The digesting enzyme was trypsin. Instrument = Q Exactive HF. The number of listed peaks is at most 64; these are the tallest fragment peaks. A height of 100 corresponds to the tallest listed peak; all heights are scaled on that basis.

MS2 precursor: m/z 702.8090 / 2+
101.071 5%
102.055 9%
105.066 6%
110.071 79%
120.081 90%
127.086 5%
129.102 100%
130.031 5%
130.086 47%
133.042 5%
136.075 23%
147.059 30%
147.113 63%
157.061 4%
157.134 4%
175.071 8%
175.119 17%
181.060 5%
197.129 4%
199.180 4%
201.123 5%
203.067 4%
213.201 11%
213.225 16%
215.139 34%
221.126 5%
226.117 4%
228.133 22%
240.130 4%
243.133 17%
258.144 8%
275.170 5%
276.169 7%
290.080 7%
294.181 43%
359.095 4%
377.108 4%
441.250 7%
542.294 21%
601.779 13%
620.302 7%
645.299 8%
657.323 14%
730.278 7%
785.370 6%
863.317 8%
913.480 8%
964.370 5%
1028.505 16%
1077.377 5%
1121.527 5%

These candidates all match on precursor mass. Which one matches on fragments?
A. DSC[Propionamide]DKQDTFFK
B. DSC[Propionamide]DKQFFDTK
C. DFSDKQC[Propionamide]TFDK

(A)
Matches (b and y ions) = 13 for A, 9 for B and 2 for C.

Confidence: strong
Interpreted peaks: [(129.102, "y1-18"), (120.081, "F immonium"), (147.113, "y1"), (130.086, "y1-17"), (294.181, "y2"), (542.294, "y4"), (1028.505, "y8"), (657.323, "y5"), (601.779, "y9(2+)"), (175.071, "a2"), (645.299, "y10(2+)"), (863.317, "b7"), (913.480, "y7"), (290.080, "int. C[Propionamide]D"), (276.169, "y2-18"), (730.278, "b6-18"), (441.250, "y3"), (964.370, "b8"), (101.071, "Q immonium"), (203.067, "b2"), (377.108, "b3")]